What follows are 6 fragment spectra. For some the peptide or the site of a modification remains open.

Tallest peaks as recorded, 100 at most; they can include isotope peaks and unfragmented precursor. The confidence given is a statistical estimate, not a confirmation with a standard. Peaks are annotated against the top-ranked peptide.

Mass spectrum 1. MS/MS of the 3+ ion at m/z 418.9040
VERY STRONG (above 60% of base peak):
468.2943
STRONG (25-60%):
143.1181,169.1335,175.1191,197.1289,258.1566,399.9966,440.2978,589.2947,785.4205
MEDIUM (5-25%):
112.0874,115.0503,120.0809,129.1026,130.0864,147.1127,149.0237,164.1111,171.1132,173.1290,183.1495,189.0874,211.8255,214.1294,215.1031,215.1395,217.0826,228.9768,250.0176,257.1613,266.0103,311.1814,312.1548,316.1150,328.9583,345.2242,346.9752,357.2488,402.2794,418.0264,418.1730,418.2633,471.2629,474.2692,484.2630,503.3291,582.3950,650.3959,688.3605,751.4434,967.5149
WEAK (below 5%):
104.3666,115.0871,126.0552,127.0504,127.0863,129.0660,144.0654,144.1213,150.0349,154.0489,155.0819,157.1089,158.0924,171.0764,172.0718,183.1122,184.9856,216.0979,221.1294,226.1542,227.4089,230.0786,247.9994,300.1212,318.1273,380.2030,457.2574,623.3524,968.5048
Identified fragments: b4 = 468.2943, y5 = 589.2947, a4 = 440.2978, b2 = 258.1566, y7 = 785.4205, y1 = 175.1191, y4 = 474.2692, y6 = 688.3605, y2-NH3 = 257.1613, y3 = 345.2242, int. PVD = 312.1548, immonium R-NH3 = 112.0874, int. DEA = 316.1150, y1-H2O = 157.1089, y1-NH3 = 158.0924
Suggested sequence: RTPIPVDEAVR at M+2, 90%

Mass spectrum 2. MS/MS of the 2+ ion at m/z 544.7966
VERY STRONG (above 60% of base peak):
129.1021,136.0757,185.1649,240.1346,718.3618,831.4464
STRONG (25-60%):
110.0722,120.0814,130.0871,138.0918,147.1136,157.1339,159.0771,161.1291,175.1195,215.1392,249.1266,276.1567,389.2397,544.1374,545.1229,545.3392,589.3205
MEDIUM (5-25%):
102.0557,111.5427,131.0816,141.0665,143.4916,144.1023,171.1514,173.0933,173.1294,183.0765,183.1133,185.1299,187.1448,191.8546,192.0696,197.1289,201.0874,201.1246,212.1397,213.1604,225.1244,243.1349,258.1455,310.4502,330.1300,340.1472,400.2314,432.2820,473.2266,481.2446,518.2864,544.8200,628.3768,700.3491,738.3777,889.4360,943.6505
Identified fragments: no ion series assigned
Suggested sequence: unidentified

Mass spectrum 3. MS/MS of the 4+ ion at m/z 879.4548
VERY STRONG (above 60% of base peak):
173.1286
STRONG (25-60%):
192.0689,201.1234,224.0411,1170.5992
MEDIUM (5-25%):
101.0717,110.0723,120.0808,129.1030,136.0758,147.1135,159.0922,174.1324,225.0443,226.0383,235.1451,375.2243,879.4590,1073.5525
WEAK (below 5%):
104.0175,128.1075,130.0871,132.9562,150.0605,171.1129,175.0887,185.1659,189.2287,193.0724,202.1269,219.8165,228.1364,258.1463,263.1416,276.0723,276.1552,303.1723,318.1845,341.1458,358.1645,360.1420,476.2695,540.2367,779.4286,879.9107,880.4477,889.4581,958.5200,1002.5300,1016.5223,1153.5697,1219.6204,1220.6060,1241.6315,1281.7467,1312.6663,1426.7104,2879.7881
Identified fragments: a2 = 173.1286, b2 = 201.1234, y10 = 1170.5992, immonium F = 120.0808, immonium W = 159.0922, y1-H2O = 129.1030, prec++++ = 879.4590, immonium H = 110.0723, y1 = 147.1135, y3 = 375.2243, y9 = 1073.5525, immonium Q = 101.0717, a2 13C = 174.1324, b2 13C = 202.1269, y1-NH3 = 130.0871, y12 = 1312.6663, y13 = 1426.7104, y10-NH3 = 1153.5697, y11 = 1241.6315, int. LG = 171.1129, int. PDQ = 341.1458, y2 = 276.1552, y8 = 958.5200, y2-H2O = 258.1463, int. PDQAQ = 540.2367, int. VQ = 228.1364
Suggested sequence: TVLGFWGVQDLHTVVIEGHNAAPDQAQE(+14.02)IVEK, 35%

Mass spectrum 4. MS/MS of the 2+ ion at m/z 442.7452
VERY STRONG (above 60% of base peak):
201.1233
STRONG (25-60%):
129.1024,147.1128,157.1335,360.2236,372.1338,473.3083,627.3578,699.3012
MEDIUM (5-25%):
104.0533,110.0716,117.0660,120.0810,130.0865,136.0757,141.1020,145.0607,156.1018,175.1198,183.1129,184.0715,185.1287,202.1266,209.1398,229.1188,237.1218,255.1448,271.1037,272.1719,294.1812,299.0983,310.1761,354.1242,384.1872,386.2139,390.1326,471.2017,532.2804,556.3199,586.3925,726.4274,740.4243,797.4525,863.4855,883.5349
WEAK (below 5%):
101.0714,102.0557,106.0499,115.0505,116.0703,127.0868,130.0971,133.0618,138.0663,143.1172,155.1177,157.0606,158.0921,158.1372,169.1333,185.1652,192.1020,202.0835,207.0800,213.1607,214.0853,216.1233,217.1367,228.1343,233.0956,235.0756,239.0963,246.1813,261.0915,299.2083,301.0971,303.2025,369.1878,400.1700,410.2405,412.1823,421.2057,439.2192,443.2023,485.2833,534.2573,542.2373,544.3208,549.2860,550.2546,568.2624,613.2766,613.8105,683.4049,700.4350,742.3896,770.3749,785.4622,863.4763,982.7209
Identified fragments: y1 = 147.1128, y1-H2O = 129.1024, y5 = 473.3083, y4 = 360.2236, y1-NH3 = 130.0865, b3-H2O = 184.0715, b2 = 145.0607, b4 = 299.0983, y9 = 797.4525, a2 = 117.0660, y8 = 740.4243, a4 = 271.1037, a5 = 384.1872, y6 = 586.3925, y2 = 246.1813, b5 = 412.1823, int. LGG = 228.1343, y3 = 303.2025, b3 = 202.0835, y7 = 683.4049
Suggested sequence: SGGN(-17.03)LLGGVK, 75%

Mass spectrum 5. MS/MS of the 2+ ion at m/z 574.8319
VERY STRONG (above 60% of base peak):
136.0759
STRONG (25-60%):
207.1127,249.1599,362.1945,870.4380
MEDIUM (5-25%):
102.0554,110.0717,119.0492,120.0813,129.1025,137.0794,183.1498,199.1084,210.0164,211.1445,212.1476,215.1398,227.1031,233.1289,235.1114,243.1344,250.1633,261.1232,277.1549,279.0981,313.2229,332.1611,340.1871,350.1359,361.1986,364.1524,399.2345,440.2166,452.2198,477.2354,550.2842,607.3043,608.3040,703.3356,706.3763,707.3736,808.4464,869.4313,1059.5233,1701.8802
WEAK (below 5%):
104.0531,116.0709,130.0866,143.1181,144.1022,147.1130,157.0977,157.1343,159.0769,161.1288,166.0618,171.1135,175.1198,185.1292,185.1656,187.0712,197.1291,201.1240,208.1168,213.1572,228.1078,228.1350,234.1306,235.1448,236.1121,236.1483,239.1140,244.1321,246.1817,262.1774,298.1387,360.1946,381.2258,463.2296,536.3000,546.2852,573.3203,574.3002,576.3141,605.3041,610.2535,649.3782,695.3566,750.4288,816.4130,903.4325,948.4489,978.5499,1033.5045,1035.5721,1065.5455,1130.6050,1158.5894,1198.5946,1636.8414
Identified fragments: immonium Y = 136.0759, immonium Y 13C = 137.0794, y1-H2O = 129.1025, y6 = 808.4464, immonium E = 102.0554, y9 = 1035.5721, a2 = 143.1181, y1 = 147.1130, b3 = 228.1350, b2 = 171.1135, y1-NH3 = 130.0866, y8 = 978.5499, y5 = 695.3566
Suggested sequence: LGGIIE(+14.02)IYEK, 35%; else LGGIIEIYE(+14.02)K, 35%
Localization is not certain.

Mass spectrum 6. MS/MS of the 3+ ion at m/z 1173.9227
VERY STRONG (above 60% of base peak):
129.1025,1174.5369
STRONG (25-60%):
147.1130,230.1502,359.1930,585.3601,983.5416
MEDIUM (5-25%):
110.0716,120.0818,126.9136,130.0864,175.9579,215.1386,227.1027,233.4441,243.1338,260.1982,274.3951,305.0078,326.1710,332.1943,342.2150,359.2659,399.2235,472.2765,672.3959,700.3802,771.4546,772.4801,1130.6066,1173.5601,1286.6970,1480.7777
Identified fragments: y1-H2O = 129.1025, b5 = 585.3601, b2 = 230.1502, b3 = 359.1930, y9 = 983.5416, y1 = 147.1130, int. EI-CO = 215.1386, y2 = 260.1982, int. PEV = 326.1710, int. EI = 243.1338, y10 = 1130.6066, b4 = 472.2765, y12 = 1286.6970, y6 = 672.3959, b6 = 700.3802, immonium H = 110.0716, y7 = 771.4546, y3 = 359.2659, immonium F = 120.0818, int. PE = 227.1027, y1-NH3 = 130.0864, y14 = 1480.7777
Suggested sequence: TKEILDQGMESDGFIFNLGHGVFPDVSPEVLK at M+1, 90%

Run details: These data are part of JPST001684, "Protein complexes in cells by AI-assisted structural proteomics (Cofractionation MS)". Species: Bacillus subtilis subsp. subtilis str. 168. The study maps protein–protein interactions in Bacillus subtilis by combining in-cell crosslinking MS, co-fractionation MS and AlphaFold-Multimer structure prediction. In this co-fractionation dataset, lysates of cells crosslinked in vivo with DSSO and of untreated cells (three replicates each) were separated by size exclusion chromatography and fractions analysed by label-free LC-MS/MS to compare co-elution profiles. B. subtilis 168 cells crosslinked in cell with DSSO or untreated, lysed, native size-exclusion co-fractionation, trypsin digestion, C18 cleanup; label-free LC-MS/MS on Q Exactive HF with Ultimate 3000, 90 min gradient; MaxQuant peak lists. Cleaved with trypsin.